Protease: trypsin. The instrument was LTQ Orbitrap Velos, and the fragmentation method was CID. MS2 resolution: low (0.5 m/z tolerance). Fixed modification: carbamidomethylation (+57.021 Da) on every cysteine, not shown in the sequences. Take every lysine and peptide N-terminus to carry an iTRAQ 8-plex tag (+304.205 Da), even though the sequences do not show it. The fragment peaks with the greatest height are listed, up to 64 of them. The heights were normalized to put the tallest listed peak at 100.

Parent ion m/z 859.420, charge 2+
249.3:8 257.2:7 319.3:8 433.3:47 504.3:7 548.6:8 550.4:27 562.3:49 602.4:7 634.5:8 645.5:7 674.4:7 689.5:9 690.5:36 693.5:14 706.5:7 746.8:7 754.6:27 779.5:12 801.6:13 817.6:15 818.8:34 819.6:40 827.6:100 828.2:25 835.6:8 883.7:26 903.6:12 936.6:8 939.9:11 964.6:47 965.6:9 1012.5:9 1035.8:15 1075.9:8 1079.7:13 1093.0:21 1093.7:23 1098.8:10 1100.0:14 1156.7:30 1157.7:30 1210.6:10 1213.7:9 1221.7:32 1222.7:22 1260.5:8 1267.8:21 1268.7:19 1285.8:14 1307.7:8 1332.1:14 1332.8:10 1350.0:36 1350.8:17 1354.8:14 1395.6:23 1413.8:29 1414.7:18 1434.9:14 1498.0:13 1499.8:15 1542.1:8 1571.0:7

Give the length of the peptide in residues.
Peptide length = 12 residues.

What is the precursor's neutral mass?
1716.825 Da, which is the difference m/z − 1.00728 multiplied by 2.

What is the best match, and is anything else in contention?
QEGSEEGM[Oxidation]YVLR 0.99

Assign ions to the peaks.
562.3 -> b2, 964.6 -> b6, 433.3 -> b1, 1156.7 -> y10, 1413.8 -> b10-NH3, 550.4 -> y4, 754.6 -> y6, 883.7 -> y7, 1267.8 -> y11-H2O, 1414.7 -> b10-NH3 M+1, 817.6 -> b5-H2O, 1285.8 -> y11, 689.5 -> b4-NH3, 965.6 -> b6 M+1, 1012.5 -> y8, 634.5 -> y11-H2O 2+, 936.6 -> a6, 835.6 -> b5, 602.4 -> b3-NH3, 706.5 -> b4

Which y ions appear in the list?
y4, y6, y7, y8, y10 and y11.